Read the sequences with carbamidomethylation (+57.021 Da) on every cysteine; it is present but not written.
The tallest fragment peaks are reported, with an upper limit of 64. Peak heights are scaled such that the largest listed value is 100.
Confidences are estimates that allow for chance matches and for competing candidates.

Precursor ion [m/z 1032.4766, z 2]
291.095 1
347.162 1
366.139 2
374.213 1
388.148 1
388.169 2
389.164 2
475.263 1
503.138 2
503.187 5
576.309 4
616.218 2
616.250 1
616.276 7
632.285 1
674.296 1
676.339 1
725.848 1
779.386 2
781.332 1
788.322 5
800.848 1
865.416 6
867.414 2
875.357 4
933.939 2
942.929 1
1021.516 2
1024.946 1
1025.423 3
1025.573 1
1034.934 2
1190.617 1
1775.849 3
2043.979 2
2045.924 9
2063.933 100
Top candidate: CQVDLGDSPAGVSAMTTAQR
Estimated confidence: very strong, 99%
Chemical formula: C82H138N26O32S2
Mass error: -1.2 ppm
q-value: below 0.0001
Protein: Glycoside hydrolase family 95 (Amuc_0186, B2UM81)
Protein's organism: Akkermansia muciniphila
Observed mass: 2062.939 Da
Residues the ladder does not order: C1-Q2, G6-D7, P9-A10, G11-V12, S13-M15, A18-R20
Annotated peaks:
291.095 1 n/a
347.162 1 n/a
366.139 2 n/a
374.213 1 y3
388.148 1 n/a
388.169 2 b3
389.164 2 n/a
475.263 1 y4
503.138 2 n/a
503.187 5 b4
576.309 4 y5
616.218 2 n/a
616.250 1 n/a
616.276 7 b5
632.285 1 n/a
674.296 1 n/a
676.339 1 n/a
725.848 1 n/a
779.386 2 n/a
781.332 1 n/a
788.322 5 b7
800.848 1 n/a
865.416 6 y8
867.414 2 n/a
875.357 4 b8
933.939 2 n/a
942.929 1 n/a
1021.516 2 y10
1024.946 1 n/a
1025.423 3 b10-H2O
1025.573 1 n/a
1034.934 2 n/a
1190.617 1 n/a
1775.849 3 y18
2043.979 2 n/a
2045.924 9 n/a
2063.933 100 p

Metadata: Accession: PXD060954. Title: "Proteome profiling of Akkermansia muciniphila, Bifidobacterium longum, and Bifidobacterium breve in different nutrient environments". The sample comes from Akkermansia muciniphila ATCC BAA-835. The digesting enzyme was trypsin. Acquisition was done on timsTOF Pro.